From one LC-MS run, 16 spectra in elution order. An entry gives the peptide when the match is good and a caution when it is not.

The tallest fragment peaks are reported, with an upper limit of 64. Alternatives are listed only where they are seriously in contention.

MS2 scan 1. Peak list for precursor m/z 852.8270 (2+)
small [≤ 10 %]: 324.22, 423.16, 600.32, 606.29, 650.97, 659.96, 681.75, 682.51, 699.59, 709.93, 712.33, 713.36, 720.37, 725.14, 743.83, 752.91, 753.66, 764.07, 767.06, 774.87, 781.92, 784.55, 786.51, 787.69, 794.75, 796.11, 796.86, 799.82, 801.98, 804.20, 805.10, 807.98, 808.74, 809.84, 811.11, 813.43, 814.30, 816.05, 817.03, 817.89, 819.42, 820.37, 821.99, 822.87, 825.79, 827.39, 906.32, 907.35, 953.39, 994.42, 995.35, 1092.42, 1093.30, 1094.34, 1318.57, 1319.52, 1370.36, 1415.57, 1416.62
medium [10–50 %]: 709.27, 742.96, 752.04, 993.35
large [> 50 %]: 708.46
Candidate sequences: {"TTSPPEVSGY[Phospho]S[Phospho]YEK": 0.45, "TTSPPEVSGY[Phospho]SY[Phospho]EK": 0.45, "TTSPPEVSGYS[Phospho]Y[Phospho]EK": 0.05}
Too few site-determining ions to place the modification firmly.
Ion assignments (top candidate):
708.46: y11^2+
752.04: y12^2+
993.35: y7
742.96: y12-H2O^2+
1318.57: y10
1415.57: y11
1092.42: y8
712.33: b7
906.32: y6
1319.52: y10 13C
606.29: y4
713.36: b7 13C
1093.30: y8 13C
907.35: y6 13C
1416.62: y11 13C

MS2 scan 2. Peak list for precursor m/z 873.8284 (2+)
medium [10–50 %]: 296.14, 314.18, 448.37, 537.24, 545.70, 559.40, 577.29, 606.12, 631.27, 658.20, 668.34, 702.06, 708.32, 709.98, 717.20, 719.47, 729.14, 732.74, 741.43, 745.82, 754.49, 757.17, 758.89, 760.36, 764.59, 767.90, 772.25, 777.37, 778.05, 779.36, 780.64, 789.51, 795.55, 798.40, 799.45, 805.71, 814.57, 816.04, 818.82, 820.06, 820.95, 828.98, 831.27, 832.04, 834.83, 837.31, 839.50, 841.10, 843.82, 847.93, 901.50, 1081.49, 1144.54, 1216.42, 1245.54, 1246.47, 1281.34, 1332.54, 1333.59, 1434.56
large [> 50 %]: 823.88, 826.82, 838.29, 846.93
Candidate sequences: {"TPDTSTY[+79.9663]C[+58.0055]YETAEK": 0.70}
Ion assignments:
1245.54: y9
1332.54: y10
1333.59: y10 13C
448.37: y4
314.18: b3
1144.54: y8
901.50: y7
559.40: y5-H2O
577.29: y5
296.14: b3-H2O
1246.47: y9 13C

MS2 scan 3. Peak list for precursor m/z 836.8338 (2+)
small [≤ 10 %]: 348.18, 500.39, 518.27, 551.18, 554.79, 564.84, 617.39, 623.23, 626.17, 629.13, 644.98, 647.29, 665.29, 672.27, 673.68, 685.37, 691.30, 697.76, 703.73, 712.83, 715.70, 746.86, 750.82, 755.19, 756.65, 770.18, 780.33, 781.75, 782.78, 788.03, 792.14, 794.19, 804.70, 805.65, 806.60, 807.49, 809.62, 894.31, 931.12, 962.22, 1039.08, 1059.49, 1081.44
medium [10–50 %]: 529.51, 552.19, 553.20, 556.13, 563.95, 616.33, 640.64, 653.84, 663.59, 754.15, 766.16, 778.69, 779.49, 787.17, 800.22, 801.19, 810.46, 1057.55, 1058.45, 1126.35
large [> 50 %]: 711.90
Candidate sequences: {"YSPTS[Phospho]PT[Phospho]YSPTSPK": 0.35, "YSPTS[Phospho]PTY[Phospho]SPTSPK": 0.30, "YSPTS[Phospho]PTYS[Phospho]PTSPK": 0.20}
Too few site-determining ions to place the modification firmly.
Ion assignments (top candidate):
711.90: y12^2+
1057.55: y9
563.95: y10-H3PO4^2+
779.49: y7
616.33: b5 or y6
1058.45: y9 13C
529.51: y5 or y9^2+
663.59: y11^2+
1126.35: b9-H2O or y10-H3PO4
518.27: b5-H3PO4
780.33: y7 13C
685.37: a6
894.31: b7
348.18: b3

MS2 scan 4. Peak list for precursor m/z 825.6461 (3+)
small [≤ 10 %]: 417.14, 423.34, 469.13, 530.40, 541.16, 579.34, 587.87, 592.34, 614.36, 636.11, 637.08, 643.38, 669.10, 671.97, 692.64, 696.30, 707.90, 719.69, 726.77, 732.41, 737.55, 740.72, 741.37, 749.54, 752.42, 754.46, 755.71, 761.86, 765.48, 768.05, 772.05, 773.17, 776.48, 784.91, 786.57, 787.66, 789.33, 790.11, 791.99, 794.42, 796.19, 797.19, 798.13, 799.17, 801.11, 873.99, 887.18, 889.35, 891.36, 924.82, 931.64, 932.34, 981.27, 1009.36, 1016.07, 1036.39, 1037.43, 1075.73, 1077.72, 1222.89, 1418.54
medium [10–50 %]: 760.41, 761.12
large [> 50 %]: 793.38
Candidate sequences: {"RIAC[+58.0055]EEEFS[+79.9663]DS[+79.9663]EEEGEGGRK": 0.90}
Ion assignments:
793.38: precursor-H3PO4^3+
760.41: b6
889.35: b7
530.40: y10-H3PO4^2+
579.34: y10^2+
637.08: y11^2+
1036.39: b8
1037.43: b8 13C

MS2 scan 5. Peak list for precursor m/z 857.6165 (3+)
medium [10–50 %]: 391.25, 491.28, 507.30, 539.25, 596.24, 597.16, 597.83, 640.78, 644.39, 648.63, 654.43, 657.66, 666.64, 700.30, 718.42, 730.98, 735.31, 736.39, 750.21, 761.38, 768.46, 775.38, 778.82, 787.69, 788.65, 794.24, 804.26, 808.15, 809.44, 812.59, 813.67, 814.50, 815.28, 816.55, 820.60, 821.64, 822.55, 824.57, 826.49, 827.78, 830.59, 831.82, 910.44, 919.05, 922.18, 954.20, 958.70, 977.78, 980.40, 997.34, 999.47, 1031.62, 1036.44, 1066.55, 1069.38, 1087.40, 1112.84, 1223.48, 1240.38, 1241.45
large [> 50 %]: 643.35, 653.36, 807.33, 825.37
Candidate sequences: {"GGM[Oxidation]NDDEDFY[Phospho]DEDM[Oxidation]GDGGGGSYR": 0.90}
Molecular formula: C98H136N27O49PS2
Calculated mass: 2569.8159 Da
Explained intensity: 47%
Order not shown by the fragments: G1-D5, D6-E7, D8-F9, D11-E12, D13-M14, G19-R23
Ion assignments:
825.37: y9
653.36: y7
807.33: y9-H2O
768.46: y8
787.69: y14^2+
1240.38: b10
666.64: y13^2+
596.24: y6
654.43: y7 13C
997.34: b9
826.49: y9 13C
735.31: b7
1087.40: y11
808.15: y9-H2O 13C
1241.45: b10 13C
919.05: y16^2+
1036.44: b19-H2O^2+
539.25: y5
491.28: b5
597.16: y6 13C
736.39: b7 13C

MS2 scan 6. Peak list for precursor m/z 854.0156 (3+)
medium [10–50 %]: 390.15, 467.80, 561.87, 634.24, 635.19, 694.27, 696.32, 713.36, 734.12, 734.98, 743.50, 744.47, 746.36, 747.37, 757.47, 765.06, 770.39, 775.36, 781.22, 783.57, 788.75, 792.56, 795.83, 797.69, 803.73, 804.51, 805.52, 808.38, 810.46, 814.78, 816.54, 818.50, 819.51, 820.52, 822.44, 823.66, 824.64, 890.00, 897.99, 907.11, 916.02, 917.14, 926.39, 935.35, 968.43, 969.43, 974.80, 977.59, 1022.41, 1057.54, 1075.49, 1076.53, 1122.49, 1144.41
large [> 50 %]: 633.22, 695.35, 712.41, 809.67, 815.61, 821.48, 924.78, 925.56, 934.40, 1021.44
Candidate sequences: {"QGSPDQVS[Phospho]PVSEM[Oxidation]TSTSLY[Phospho]QDK": 0.85, "QGSPDQVSPVS[Phospho]EM[Oxidation]TSTSLY[Phospho]QDK": 0.10}
Too few site-determining ions to place the modification firmly.
Molecular formula: C99H160N26O47P2S
Calculated mass: 2559.0125 Da
Explained intensity: 48%
Order not shown by the fragments: Q1-V7, S8-V10, S11-M13, T16-S17, Q20-K22
Ion assignments (top candidate):
815.61: b16-H3PO4^2+
821.48: precursor-H3PO4^3+
712.41: b7
695.35: b7-NH3
633.22: y4
934.40: y7
1021.44: y8
924.78: y15^2+
713.36: b7 13C
743.50: y12^2+
746.36: y5
1075.49: b10
770.39: b14^2+
696.32: b7-NH3 13C
634.24: y4 13C
561.87: y9^2+
1022.41: y8 13C
1122.49: y9
1144.41: y19^2+ or b11-H2O
390.15: y3
1076.53: b10 13C
977.59: b10-H3PO4
765.06: b15-H3PO4^2+
935.35: y7 13C
467.80: y7^2+

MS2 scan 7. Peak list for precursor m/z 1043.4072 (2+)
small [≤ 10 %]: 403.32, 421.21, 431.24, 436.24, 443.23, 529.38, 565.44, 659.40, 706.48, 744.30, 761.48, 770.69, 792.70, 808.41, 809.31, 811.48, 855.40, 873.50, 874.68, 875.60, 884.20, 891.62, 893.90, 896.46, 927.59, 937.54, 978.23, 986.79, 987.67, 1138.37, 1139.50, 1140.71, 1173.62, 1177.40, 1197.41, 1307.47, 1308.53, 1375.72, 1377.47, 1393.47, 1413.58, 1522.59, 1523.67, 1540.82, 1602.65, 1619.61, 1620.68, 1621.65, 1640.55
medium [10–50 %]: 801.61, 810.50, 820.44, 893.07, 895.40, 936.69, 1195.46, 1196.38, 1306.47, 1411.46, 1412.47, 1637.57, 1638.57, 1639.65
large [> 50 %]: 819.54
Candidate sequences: {"ITSFPESEGY[Phospho]SY[Phospho]ETSTK": 0.99}
Molecular formula: C85H126N18O39P2
Calculated mass: 2084.7905 Da
Explained intensity: 73%
Order not shown by the fragments: I1-T2, P5-E6, S7-E8, T14-K17
Ion assignments:
819.54: y13^2+
893.07: y14^2+
1637.57: y13
1195.46: y9
1638.57: y13 13C
810.50: y13-H2O^2+
1411.46: y11
895.40: y7
1196.38: y9 13C
1412.47: y11 13C
936.69: y15^2+
1306.47: y10-H2O
927.59: y15-H2O^2+
896.46: y7 13C
808.41: y6
1138.37: y8
1522.59: y12-H2O
436.24: y4
431.24: b4-H2O
565.44: y5
873.50: b8-H2O
1393.47: y11-H2O
1619.61: y13-H2O
744.30: b7-H2O
1177.40: y9-H2O
809.31: y6 13C
1139.50: y8 13C
421.21: a4
1523.67: y12-H2O 13C
1173.62: b10-H2O

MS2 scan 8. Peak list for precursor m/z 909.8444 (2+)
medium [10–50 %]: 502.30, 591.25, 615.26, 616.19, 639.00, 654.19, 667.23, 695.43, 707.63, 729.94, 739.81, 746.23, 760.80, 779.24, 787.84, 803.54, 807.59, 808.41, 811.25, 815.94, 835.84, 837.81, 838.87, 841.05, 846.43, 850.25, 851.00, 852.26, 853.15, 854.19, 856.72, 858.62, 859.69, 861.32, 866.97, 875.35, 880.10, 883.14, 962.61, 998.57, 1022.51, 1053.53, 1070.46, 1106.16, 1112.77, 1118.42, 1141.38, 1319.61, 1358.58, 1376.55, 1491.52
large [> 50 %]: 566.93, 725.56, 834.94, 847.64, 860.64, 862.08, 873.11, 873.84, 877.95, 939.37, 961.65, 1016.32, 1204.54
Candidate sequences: {"TPEDGDY[Phospho]SY[Phospho]EIIEK": 0.85, "TPEDGDY[Phospho]S[Phospho]YEIIEK": 0.10}
Too few site-determining ions to place the modification firmly.
Molecular formula: C73H109N15O35P2
Calculated mass: 1817.6686 Da
Explained intensity: 21%
Order not shown by the fragments: S8-E10, I11-K14
Ion assignments (top candidate):
1204.54: y8
961.65: y7
615.26: b6
859.69: y13^2+
1319.61: y9
811.25: y12^2+
1491.52: y11
1358.58: y10-H2O
502.30: y4
1376.55: y10
962.61: y7 13C
616.19: b6 13C

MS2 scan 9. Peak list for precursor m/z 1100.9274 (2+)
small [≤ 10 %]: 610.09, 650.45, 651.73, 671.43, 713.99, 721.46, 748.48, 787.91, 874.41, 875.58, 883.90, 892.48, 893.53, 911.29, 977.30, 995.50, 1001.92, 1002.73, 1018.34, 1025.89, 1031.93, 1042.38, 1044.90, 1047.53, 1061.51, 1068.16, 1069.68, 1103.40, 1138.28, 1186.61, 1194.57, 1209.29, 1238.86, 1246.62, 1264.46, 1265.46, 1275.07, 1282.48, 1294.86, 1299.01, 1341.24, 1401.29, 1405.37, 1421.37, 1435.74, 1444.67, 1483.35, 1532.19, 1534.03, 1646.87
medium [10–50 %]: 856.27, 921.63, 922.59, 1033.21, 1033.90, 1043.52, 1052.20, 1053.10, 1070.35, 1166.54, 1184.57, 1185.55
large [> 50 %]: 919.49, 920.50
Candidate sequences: {"TASDTDSS[+79.9663]YC[+58.0055]IPTAGM[+15.9949]SPSR": 0.20, "TASDTDS[+79.9663]SYC[+58.0055]IPTAGM[+15.9949]SPSR": 0.10, "T[+79.9663]ASDTDSSYC[+58.0055]IPTAGM[+15.9949]SPSR": 0.10, "TAS[+79.9663]DTDSSYC[+58.0055]IPTAGM[+15.9949]SPSR": 0.05}
Too few site-determining ions to place the modification firmly.
Ion assignments (top candidate):
919.49: y9
920.50: y9 13C
1184.57: b11-H3PO4
1052.20: precursor-H3PO4^2+
1185.55: b11-H3PO4 13C
1282.48: b11
721.46: y7
1264.46: b11-H2O

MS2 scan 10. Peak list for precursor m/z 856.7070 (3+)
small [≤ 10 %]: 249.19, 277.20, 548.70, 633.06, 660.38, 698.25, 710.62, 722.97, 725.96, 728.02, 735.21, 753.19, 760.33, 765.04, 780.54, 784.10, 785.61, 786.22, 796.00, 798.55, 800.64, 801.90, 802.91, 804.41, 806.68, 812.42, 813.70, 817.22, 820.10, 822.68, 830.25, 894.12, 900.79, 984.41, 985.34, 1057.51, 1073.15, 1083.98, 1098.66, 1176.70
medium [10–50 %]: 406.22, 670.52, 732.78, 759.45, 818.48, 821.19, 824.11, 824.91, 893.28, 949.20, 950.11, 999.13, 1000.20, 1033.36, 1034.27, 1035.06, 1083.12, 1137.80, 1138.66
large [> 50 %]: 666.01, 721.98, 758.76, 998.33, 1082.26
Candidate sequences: {"FEEPAPLSY[Phospho]DSRPRY[Phospho]EQAPR": 0.70, "FEEPAPLS[Phospho]YDSRPRY[Phospho]EQAPR": 0.15, "FEEPAPLSY[Phospho]DS[Phospho]RPRYEQAPR": 0.05}
Too few site-determining ions to place the modification firmly.
Ion assignments (top candidate):
1082.26: y17^2+
721.98: y17^3+
998.33: y15^2+
666.01: y15^3+
1033.36: y16^2+
893.28: y13^2+
670.52: y10^2+
406.22: b3
985.34: b15^2+
1073.15: y17-H2O^2+
277.20: b2
785.61: b13^2+
249.19: a2

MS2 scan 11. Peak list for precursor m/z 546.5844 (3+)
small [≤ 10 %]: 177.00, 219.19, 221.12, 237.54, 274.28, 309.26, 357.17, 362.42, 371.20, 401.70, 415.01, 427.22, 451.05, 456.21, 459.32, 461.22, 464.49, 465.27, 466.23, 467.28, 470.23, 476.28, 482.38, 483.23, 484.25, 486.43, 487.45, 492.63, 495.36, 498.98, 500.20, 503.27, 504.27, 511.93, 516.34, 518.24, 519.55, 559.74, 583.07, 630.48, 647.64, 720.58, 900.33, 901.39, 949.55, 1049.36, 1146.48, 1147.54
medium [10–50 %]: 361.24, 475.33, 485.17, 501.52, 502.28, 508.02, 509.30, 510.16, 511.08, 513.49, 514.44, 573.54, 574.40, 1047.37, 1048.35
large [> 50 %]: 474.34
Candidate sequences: {"ESQS[Phospho]HPGDFVLSVR": 0.70, "ES[Phospho]QSHPGDFVLSVR": 0.25}
Too few site-determining ions to place the modification firmly.
Ion assignments (top candidate):
474.34: y4
361.24: y3
475.33: y4 13C
573.54: y5
1047.37: b9-H2O
900.33: b8-H2O
362.42: y3 13C
901.39: b8-H2O 13C
1146.48: b10-H2O
720.58: y6
274.28: y2

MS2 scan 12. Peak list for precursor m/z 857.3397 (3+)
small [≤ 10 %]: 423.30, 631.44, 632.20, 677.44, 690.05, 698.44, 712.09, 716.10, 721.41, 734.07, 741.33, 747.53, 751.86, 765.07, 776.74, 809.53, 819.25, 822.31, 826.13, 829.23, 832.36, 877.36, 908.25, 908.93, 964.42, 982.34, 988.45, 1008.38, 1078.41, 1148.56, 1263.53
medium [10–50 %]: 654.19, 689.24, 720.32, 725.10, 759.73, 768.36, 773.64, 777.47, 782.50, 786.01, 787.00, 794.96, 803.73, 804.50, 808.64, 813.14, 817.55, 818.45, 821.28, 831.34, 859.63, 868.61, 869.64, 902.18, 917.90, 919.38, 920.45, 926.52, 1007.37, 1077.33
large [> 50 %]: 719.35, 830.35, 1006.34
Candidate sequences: {"TATC[+58.0055]HS[+79.9663]SSSPPIDAASAEPY[+79.9663]GFR": 0.20, "TAT[+79.9663]C[+58.0055]HSSSSPPIDAASAEPY[+79.9663]GFR": 0.15, "T[+79.9663]ATC[+58.0055]HSSSSPPIDAASAEPY[+79.9663]GFR": 0.15, "TATC[+58.0055]HSSSS[+79.9663]PPIDAASAEPY[+79.9663]GFR": 0.15}
Too few site-determining ions to place the modification firmly.
Ion assignments (top candidate):
719.35: y5
830.35: y6-H2O
1006.34: y8
786.01: y14^2+
720.32: y5 13C
919.38: y7
831.34: y6-H2O 13C
926.52: b18^2+
1007.37: y8 13C
777.47: b16-H3PO4^2+ or y14-NH3^2+
902.18: b9-H3PO4 or y7-NH3
1077.33: y9
654.19: b12^2+
689.24: y12^2+
920.45: y7 13C
813.14: b17-H3PO4^2+
826.13: b7
829.23: y15^2+
877.36: b18-H3PO4^2+
1078.41: y9 13C
734.07: b15-H3PO4^2+
982.34: b9-H2O
988.45: y8-H2O
712.09: b13^2+
747.53: b14^2+
632.20: y11^2+
1148.56: y10
698.44: b14-H3PO4^2+
1263.53: y11

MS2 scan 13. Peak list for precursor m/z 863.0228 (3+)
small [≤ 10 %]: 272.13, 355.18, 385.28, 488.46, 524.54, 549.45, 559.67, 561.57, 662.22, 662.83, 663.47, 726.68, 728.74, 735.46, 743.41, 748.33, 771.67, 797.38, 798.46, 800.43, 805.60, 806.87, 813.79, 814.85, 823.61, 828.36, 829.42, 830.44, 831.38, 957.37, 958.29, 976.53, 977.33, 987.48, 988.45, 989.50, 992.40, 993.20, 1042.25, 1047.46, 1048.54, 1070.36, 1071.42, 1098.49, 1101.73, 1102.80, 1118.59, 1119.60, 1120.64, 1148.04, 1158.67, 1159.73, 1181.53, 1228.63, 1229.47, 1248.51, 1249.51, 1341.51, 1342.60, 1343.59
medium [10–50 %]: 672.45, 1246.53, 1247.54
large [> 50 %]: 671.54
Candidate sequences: {"VGQGYVY[Phospho]EAAQPEQDEY[Phospho]DIPR": 0.55, "VGQGY[Phospho]VYEAAQPEQDEY[Phospho]DIPR": 0.45}
Too few site-determining ions to place the modification firmly.
Ion assignments (top candidate):
671.54: y10^2+
1246.53: b11
1247.54: b11 13C
1118.59: b10
735.46: y11^2+
1341.51: y10
272.13: y2
1342.60: y10 13C
987.48: y7
1047.46: b9
829.42: b7-H2O
1119.60: b10 13C
1098.49: y8-NH3
988.45: y7 13C
976.53: b8
830.44: b7-H2O 13C
992.40: y15^2+
1158.67: b19^2+
385.28: y3
743.41: y5
1048.54: b9 13C
977.33: b8 13C

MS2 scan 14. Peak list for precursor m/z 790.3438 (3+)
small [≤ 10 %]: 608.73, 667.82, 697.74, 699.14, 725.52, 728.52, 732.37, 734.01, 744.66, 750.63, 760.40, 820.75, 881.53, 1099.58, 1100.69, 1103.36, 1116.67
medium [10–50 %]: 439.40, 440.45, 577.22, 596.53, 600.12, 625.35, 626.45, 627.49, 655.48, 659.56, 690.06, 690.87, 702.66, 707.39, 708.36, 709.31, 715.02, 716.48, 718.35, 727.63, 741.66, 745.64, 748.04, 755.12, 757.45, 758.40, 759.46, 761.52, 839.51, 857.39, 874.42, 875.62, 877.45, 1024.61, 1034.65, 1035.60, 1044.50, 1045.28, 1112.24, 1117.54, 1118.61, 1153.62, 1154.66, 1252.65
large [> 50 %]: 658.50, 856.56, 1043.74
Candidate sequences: {"GLLPSQY[Phospho]GQEVY[Phospho]DTPPM[Oxidation]AVK": 0.90, "GLLPS[Phospho]QYGQEVY[Phospho]DTPPM[Oxidation]AVK": 0.10}
Too few site-determining ions to place the modification firmly.
Molecular formula: C99H155N23O38P2S
Calculated mass: 2368.0099 Da
Explained intensity: 42%
Order not shown by the fragments: G1-L3, P4-Y7, G8-Q9, P15-V19
Ion assignments (top candidate):
658.50: y6
856.56: b14^2+
1043.74: y17^2+
1117.54: y9
874.42: y8
659.56: y6 13C
759.46: y7
1118.61: y9 13C
1112.24: b19^2+
1153.62: b10
1024.61: b9
839.51: b7
1252.65: b11
1154.66: b10 13C
1099.58: y9-H2O
760.40: y7 13C
1100.69: y9-H2O 13C

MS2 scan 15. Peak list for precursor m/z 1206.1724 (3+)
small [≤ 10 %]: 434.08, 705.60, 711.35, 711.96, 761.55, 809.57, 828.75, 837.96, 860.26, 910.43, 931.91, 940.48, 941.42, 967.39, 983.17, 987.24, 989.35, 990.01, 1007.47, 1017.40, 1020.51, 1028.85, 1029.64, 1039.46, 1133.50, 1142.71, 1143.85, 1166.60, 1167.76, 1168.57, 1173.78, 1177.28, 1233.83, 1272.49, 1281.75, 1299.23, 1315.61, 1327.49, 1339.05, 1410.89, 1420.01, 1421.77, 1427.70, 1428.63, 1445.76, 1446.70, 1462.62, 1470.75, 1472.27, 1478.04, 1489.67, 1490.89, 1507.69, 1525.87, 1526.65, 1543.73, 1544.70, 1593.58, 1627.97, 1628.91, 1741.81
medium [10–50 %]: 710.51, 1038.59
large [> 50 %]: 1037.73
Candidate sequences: {"YSLADQTSGDQS[+79.9663]PLPPC[+58.0055]TPTPPC[+58.0055]AEMREDSAR": 0.85}
Ion assignments:
1037.73: y18^2+
710.51: y12^2+
1142.71: y20^2+
860.26: y15^2+
1543.73: b14
809.57: y14^2+
989.35: y17^2+
1445.76: b14-H3PO4
1327.49: y24-H3PO4^2+
1544.70: b14 13C
1446.70: b14-H3PO4 13C
1315.61: b12-H2O
1177.28: y21-H3PO4^2+
940.48: y16^2+
1020.51: b10-H2O
1166.60: b11

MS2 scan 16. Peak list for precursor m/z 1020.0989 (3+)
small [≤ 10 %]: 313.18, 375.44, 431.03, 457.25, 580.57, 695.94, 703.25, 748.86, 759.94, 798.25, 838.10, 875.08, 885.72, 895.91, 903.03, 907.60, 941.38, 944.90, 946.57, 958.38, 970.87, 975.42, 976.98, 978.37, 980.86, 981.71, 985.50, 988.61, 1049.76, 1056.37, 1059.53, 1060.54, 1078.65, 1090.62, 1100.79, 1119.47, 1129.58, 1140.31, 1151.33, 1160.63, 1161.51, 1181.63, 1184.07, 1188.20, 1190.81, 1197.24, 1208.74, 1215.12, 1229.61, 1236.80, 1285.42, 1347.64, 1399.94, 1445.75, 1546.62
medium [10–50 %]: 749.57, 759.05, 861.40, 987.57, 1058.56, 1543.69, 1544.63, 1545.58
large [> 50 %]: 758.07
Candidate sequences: {"YSLADQTSGDQS[+79.9663]PLPPC[+58.0055]TPTPPC[+58.0055]AEMR": 0.45, "YSLADQTS[+79.9663]GDQSPLPPC[+58.0055]TPTPPC[+58.0055]AEMR": 0.30, "YSLADQT[+79.9663]SGDQSPLPPC[+58.0055]TPTPPC[+58.0055]AEMR": 0.10}
Too few site-determining ions to place the modification firmly.
Ion assignments (top candidate):
758.07: y13^2+
1543.69: b14
1544.63: b14 13C
749.57: y13-H2O^2+
987.57: precursor-H3PO4^3+
861.40: y7
1445.75: b14-H3PO4
1160.63: y10
1161.51: y10 13C

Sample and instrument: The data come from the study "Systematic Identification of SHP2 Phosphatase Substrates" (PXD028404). The sample was obtained from Homo sapiens. The study identifies direct substrates of the tyrosine phosphatase SHP2 (PTPN11) by combining three phosphoproteomic experiments in SHP2-knockout HEK293 cells re-expressing wild-type or substrate-trapping (C459S/D425A) SHP2 after EGF stimulation. The experiments are pull-down of the trapping mutant complex, global phosphotyrosine profiling, and an in vitro dephosphorylation assay of vanadate-released trapped substrates. DOK1 pull-downs were used for validation. Experimental condition: strain: HEK293 SHP2 knockout; material: cells; genotype: SHP2 C459S/D425A substrate-trapping mutant; treatment: EGF; extract: SHP2 substrate-trap immunoprecipitation, PolyMAC phosphopeptide enrichment. Enzymatic digestion was performed using trypsin. Run on LTQ Orbitrap Velos, fragmented with CID. The fragment scans are low resolution (about ±0.5 m/z).